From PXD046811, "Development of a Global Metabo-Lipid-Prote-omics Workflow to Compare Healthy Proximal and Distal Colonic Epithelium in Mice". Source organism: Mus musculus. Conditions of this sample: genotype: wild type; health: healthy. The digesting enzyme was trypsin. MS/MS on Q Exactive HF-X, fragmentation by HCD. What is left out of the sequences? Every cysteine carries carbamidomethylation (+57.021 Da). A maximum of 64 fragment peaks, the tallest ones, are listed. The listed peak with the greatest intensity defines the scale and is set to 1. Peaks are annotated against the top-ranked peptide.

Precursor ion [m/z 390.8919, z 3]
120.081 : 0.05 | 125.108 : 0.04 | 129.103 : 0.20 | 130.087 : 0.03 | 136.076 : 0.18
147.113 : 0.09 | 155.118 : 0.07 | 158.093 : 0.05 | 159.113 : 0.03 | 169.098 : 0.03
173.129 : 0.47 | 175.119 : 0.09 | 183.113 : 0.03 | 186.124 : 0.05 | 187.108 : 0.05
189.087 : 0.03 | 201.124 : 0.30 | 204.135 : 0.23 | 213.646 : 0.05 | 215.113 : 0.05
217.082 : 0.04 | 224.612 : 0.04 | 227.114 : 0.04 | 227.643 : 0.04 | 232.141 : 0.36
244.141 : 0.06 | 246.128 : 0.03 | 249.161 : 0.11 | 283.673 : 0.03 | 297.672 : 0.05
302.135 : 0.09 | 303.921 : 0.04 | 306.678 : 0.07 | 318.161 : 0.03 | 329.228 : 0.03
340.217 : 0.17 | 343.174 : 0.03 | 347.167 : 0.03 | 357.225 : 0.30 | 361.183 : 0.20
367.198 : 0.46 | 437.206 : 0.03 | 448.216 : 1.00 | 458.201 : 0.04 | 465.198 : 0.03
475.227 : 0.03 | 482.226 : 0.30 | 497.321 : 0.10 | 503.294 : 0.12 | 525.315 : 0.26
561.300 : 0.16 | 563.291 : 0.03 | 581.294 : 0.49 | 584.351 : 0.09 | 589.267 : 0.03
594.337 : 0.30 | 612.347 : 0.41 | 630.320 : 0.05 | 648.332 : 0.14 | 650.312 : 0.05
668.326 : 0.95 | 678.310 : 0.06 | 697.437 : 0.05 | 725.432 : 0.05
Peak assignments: 175.119: y(1) +R, 232.141: y(2) +G, 347.167: y(3) +D, 475.227: y(4) +Q, 589.267: y(5) +N, 158.093: y(1)-NH3, 215.113: y(2)-NH3, 458.201: y(4)-NH3
Best candidate: LKLQVNQDGR
Probability correct: 0.90
Next best: none found
PTMs: none
Precursor mass error: +1.9 ppm
Bond coverage: 5 of 9
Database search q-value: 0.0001
Protein match: 1-phosphatidylinositol 4,5-bisphosphate phosphodiesterase beta-3 (Plcb3, P51432)
Organism: Mus musculus
Measured neutral mass: 1169.654 Da
Apparently also in the isolation window: SRLPASLSEGR (3+, m/z 391.55): 244.141: b(2), 357.225: b(3), 361.183: y(3), 448.216: y(4), 525.315: b(5), 561.300: y(5), 612.347: b(6), 648.332: y(6), 725.432: b(7)